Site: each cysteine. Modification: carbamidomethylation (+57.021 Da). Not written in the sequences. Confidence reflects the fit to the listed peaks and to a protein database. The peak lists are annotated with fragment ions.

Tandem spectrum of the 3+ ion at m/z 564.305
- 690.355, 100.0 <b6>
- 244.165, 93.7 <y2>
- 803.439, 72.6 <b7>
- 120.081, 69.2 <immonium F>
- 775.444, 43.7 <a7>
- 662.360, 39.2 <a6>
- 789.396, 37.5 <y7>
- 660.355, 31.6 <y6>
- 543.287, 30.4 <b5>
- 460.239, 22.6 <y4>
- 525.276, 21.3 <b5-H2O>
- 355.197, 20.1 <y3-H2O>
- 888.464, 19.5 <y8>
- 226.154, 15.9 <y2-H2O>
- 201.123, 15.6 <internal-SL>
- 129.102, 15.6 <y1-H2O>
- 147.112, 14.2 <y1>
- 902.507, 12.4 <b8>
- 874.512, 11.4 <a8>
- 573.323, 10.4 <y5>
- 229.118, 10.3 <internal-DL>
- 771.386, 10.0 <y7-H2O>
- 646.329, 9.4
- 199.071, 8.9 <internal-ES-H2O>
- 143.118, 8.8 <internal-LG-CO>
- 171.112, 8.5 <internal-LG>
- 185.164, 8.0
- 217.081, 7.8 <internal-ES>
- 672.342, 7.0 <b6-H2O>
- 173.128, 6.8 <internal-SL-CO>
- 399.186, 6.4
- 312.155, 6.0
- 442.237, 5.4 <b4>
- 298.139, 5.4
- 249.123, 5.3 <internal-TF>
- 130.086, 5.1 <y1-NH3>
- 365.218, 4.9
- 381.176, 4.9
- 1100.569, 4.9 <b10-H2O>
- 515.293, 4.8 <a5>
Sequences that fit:
1. RDLGTFLVESLSEPK [almost certain]
Modified residues: none
Explained intensity: 95%
Bonds covered: 10 of 14
Order not shown by the fragments: R1-G4, S12-E13

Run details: Species in the dataset: Spodoptera frugiperda and Trichoplusia ni. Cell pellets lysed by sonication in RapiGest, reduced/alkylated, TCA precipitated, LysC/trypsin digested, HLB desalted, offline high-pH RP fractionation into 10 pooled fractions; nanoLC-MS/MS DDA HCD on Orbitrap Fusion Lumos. The sample: strain: Sf21; material: cells; extract: tryptic peptides, high pH reversed-phase prefractionated; method: MaxQuant Andromeda peak list, HCD FTMS. The enzyme used for digestion was trypsin. Multiply charged fragments may be listed at their singly charged m/z, since the data were charge-deconvoluted.